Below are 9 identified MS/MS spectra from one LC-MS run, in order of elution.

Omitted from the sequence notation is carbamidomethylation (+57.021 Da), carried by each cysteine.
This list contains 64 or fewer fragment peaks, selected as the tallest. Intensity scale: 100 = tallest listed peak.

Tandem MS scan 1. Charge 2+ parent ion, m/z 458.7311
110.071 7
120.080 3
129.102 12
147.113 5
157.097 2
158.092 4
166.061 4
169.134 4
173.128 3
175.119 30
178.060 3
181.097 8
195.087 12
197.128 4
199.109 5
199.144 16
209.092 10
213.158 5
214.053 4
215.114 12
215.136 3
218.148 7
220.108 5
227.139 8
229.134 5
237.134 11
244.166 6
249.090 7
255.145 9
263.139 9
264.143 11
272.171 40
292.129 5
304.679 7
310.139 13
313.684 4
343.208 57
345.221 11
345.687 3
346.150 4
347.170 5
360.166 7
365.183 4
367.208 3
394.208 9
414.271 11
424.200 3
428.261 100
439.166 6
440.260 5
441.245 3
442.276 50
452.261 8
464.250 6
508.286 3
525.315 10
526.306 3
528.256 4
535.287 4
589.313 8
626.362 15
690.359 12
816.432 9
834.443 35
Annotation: 175.12 y1, 272.17 y2, 343.21 y3, 442.28 y4, 589.31 y5, 690.36 y6, 345.69 y6^2, 394.21 y7^2, 158.09 y1-17, 255.15 y2-17, 525.32 y5-64, 626.36 y6-64, 313.68 y6-64^2, 209.09 b2-18, 310.14 b3-18, 199.11 a2
Proposed sequence: EPTM(ox)VAPR
Posterior probability: 99%
Runners-up: n/a
Molecular formula: C38H65N11O13S | Precursor mass error: -0.8 ppm | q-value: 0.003 | Order not fixed by the main ion series: none

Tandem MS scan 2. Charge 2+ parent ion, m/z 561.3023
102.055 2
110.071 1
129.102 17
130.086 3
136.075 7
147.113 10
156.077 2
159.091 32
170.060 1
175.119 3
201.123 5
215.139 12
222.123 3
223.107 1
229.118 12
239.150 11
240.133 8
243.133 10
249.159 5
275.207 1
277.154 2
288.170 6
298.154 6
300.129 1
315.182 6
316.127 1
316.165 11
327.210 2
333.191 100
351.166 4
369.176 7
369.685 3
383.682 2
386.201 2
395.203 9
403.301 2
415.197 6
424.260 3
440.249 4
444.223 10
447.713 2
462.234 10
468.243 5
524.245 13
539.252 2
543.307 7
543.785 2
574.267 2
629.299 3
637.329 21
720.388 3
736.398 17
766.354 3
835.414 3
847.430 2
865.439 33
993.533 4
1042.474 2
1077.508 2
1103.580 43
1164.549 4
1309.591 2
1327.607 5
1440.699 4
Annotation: 175.12 y1, 395.20 y3, 524.25 y4, 637.33 y5, 736.40 y6, 865.44 y7, 993.53 y8, 386.20 b3, 847.43 y7-18, 239.15 b2-18, 240.13 b2-17, 369.18 b3-17, 468.24 b4-17, 102.06 immonium E, 136.08 immonium Y
Proposed sequence: QKEVIEGYR
Posterior probability: 99%
Runners-up: n/a
Molecular formula: C49H80N14O16 | Precursor mass error: +2.1 ppm | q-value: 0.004 | Order not fixed by the main ion series: G7-Y8

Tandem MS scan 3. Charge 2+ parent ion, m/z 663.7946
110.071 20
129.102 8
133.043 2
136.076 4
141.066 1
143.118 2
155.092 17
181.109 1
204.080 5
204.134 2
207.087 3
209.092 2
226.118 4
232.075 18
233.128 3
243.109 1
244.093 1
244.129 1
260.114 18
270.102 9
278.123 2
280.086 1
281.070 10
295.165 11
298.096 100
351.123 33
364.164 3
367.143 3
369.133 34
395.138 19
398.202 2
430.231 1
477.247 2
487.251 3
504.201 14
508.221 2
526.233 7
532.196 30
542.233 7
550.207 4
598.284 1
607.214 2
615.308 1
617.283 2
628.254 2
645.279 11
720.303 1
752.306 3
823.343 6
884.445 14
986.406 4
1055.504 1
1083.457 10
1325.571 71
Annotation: 204.13 y2, 364.16 y3, 477.25 y4, 752.31 y6, 823.34 y7, 986.41 y8, 1083.46 y9, 542.23 y9^2, 244.13 b2, 129.10 y1-18, 226.12 b2-18, 133.04 immonium C(cam), 136.08 immonium Y
Proposed sequence: DKPYACDICGK
Posterior probability: 90%
Runners-up: n/a
Molecular formula: C55H87N15O19S2 | Precursor mass error: +0.2 ppm | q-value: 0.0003 | Order not fixed by the main ion series: D1-K2, C6-D7, G10-K11

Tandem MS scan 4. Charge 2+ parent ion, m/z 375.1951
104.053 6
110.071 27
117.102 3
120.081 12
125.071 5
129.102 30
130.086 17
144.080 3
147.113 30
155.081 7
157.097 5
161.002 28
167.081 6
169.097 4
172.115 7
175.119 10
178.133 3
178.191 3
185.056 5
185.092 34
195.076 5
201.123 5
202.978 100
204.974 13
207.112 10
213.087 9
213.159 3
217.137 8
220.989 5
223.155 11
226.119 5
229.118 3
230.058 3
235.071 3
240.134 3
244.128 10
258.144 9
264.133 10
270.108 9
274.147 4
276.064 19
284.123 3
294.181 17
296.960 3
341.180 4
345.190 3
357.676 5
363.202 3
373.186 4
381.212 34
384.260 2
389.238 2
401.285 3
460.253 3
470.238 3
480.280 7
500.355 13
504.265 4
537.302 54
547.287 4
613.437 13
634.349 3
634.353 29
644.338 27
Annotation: 147.11 y1, 294.18 y2, 381.21 y3, 480.28 y4, 537.30 y5, 634.35 y6, 213.09 b2, 270.11 b3, 129.10 y1-18, 130.09 y1-17, 363.20 y3-18, 195.08 b2-18, 185.09 a2, 226.12 int GVS-18, 244.13 int GVS, 341.18 int PGVS, 120.08 immonium F
Proposed sequence: DPGVSFK
Posterior probability: 99%
Runners-up: n/a
Molecular formula: C34H52N8O11 | Precursor mass error: +0.1 ppm | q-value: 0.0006 | Order not fixed by the main ion series: none

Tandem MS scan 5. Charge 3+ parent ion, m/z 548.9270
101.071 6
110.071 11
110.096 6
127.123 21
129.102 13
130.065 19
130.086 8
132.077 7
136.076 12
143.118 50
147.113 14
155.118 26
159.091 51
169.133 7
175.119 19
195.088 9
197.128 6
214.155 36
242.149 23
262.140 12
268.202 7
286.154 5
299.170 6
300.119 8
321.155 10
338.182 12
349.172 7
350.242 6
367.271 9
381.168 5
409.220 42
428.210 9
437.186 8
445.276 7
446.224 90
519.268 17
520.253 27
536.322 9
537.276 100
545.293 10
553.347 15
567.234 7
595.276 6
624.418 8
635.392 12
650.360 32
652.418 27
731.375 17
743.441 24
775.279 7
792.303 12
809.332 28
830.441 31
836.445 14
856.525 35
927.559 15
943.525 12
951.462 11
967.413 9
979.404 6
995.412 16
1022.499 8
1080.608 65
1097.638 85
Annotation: 175.12 y1, 338.18 y2, 409.22 y3, 537.28 y4, 650.36 y5, 836.45 y6, 951.46 y7, 1022.50 y8, 437.19 b4, 809.33 b7, 995.41 b8, 321.16 y2-17, 519.27 y4-18, 520.25 y4-17, 792.30 b7-17, 967.41 a8, 381.17 int GHW, 101.07 immonium Q, 110.07 immonium H, 136.08 immonium Y, 159.09 immonium W
Proposed sequence: NQGHWADWLQAYR
Posterior probability: 99%
Runners-up: n/a
Molecular formula: C75H101N23O20 | Precursor mass error: -0.1 ppm | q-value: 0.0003 | Order not fixed by the main ion series: N1-H4

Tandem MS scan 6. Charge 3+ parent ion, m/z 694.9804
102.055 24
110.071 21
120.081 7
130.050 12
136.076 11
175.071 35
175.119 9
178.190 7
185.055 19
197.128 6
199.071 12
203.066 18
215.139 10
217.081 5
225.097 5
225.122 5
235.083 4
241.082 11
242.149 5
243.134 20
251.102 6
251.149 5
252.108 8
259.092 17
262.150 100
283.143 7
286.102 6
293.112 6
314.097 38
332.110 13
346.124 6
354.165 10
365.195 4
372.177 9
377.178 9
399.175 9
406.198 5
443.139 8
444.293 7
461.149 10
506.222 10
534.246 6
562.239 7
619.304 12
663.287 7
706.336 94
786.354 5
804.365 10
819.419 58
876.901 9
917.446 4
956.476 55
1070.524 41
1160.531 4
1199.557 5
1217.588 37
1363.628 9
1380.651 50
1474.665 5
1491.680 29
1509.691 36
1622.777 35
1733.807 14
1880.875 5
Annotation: 175.12 y1, 262.15 y2, 377.18 y3, 506.22 y4, 619.30 y5, 706.34 y6, 819.42 y7, 956.48 y8, 1070.52 y9, 1217.59 y10, 1380.65 y11, 1509.69 y12, 1622.78 y13, 1880.88 y15, 203.07 b2, 332.11 b3, 461.15 b4, 1363.63 y11-17, 1491.68 y12-18, 1733.81 y14-18, 185.06 b2-18, 314.10 b3-18, 443.14 b4-18, 175.07 a2, 199.07 int SE-18, 215.14 int EL-28, 217.08 int SE, 225.12 int EL-18, 241.08 int EE-18, 243.13 int EL, 251.15 int HI, 252.11 int NH, 259.09 int EE, 293.11 int EY, 346.12 int SEE, 354.17 int EEL-18, 365.20 int NHI, 372.18 int EEL, 399.18 int FNH, 406.20 int LEY, 562.24 int YFNH, 102.06 immonium E, 110.07 immonium H, 120.08 immonium F, 136.08 immonium Y
Proposed sequence: DSEELEYFNHISIEDSR
Posterior probability: 99%
Runners-up: n/a
Molecular formula: C89H131N23O35 | Precursor mass error: +0.8 ppm | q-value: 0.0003 | Order not fixed by the main ion series: D1-S2

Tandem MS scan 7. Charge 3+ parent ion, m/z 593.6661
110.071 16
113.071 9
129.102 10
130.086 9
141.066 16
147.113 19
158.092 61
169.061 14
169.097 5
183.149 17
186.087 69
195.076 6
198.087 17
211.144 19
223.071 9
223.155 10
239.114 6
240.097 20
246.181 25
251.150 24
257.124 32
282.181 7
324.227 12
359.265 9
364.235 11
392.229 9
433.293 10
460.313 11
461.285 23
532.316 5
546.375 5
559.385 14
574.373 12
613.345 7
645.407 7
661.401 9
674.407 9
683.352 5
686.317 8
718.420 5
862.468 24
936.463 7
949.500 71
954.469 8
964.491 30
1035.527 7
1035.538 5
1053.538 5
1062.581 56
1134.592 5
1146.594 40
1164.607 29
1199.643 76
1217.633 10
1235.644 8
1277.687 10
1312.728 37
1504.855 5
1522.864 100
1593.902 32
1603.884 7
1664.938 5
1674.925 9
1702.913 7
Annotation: 147.11 y1, 246.18 y2, 359.27 y3, 460.31 y4, 559.39 y5, 674.41 y6, 862.47 y8, 949.50 y9, 1062.58 y10, 1199.64 y11, 1312.73 y12, 1522.86 y14, 1593.90 y15, 1664.94 y16, 186.09 b2, 257.12 b3, 129.10 y1-18, 130.09 y1-17, 1504.86 y14-18, 169.06 b2-17, 239.11 b3-18, 240.10 b3-17, 158.09 a2, 169.10 int AP, 183.15 int PI-28, 211.14 int PI, 223.16 int LH-28, 251.15 int LH, 282.18 int API, 324.23 int PIL, 364.24 int ILH, 461.29 int PILH, 574.37 int PILHL, 661.40 int PILHLS, 110.07 immonium H
Proposed sequence: NAAPILHLSGMDVTIVK
Posterior probability: 99%
Runners-up: n/a
Molecular formula: C79H135N21O23S | Precursor mass error: +0.2 ppm | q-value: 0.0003 | Order not fixed by the main ion series: P4-I5, G10-M11

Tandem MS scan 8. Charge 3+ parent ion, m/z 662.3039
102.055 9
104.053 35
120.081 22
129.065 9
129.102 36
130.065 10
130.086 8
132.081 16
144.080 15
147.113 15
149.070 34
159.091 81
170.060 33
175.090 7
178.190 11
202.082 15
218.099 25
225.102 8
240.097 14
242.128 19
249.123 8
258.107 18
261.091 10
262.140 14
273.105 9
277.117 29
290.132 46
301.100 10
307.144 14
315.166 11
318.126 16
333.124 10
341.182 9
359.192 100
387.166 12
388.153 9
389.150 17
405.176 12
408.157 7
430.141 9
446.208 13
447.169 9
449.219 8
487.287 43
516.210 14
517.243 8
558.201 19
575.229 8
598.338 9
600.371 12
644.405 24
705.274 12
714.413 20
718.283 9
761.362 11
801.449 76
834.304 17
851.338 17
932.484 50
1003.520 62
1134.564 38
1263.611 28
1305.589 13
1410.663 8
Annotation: 147.11 y1, 262.14 y2, 359.19 y3, 487.29 y4, 600.37 y5, 714.41 y6, 801.45 y7, 932.48 y8, 1003.52 y9, 1134.56 y10, 1263.61 y11, 1410.66 y12, 318.13 b2, 447.17 b3, 575.23 b4, 851.34 b6, 129.10 y1-18, 130.09 y1-17, 341.18 y3-18, 761.36 y13-17^2, 558.20 b4-17, 705.27 b5-17, 834.30 b6-17, 290.13 a2, 202.08 int SN, 240.10 int EQ-18, 249.12 int FE-28, 258.11 int EQ, 261.09 int ME, 277.12 int FE, 315.17 int SNI, 333.12 int MSN, 387.17 int EQF-18, 389.15 int MEQ, 405.18 int EQF, 408.16 int FEM, 446.21 int MSNI, 102.06 immonium E, 104.05 immonium M, 120.08 immonium F, 159.09 immonium W
Proposed sequence: WMEQFEMAMSNIKPDK
Posterior probability: 99%
Runners-up: n/a
Molecular formula: C87H133N21O26S3 | Precursor mass error: +0.3 ppm | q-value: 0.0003 | Order not fixed by the main ion series: W1-M2

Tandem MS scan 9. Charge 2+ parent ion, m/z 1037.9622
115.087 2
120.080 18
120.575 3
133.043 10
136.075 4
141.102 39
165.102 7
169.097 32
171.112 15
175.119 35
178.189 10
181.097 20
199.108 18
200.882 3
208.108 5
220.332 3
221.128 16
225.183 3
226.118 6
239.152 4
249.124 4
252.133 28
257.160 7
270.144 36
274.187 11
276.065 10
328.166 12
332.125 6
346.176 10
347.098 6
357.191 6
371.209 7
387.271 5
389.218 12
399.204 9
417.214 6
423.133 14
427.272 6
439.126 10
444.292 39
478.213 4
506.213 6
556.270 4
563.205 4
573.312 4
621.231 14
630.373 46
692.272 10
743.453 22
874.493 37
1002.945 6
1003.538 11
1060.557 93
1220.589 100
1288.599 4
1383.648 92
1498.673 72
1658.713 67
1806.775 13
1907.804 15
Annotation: 175.12 y1, 274.19 y2, 387.27 y3, 444.29 y4, 630.37 y5, 743.45 y6, 874.49 y7, 1003.54 y8, 1060.56 y9, 1220.59 y10, 1383.65 y11, 1498.67 y12, 1658.71 y13, 169.10 b2, 270.14 b3, 417.21 b4, 692.27 b6, 257.16 y2-17, 427.27 y4-17, 252.13 b3-18, 399.20 b4-18, 141.10 a2, 389.22 a4, 171.11 int GL, 181.10 int PT-18, 199.11 int PT, 221.13 int TF-28, 249.12 int TF, 276.07 int CD, 328.17 int PTF-18, 346.18 int PTF, 357.19 int LWG, 423.13 int FCD, 439.13 int CDY, 621.23 int PTFCD, 120.08 immonium F, 133.04 immonium C(cam), 136.08 immonium Y
Proposed sequence: APTFCDYCGEMLWGLVR
Posterior probability: 99%
Runners-up: n/a
Molecular formula: C92H135N23O26S3 | Precursor mass error: -0.6 ppm | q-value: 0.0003 | Order not fixed by the main ion series: A1-P2

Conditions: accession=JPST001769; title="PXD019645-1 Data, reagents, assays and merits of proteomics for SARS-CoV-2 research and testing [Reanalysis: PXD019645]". The data also served to build spectral libraries for DIA and PRM assays of SARS-CoV-2 proteins. The protease here was trypsin. For these measurements the instrument was Orbitrap Fusion Lumos.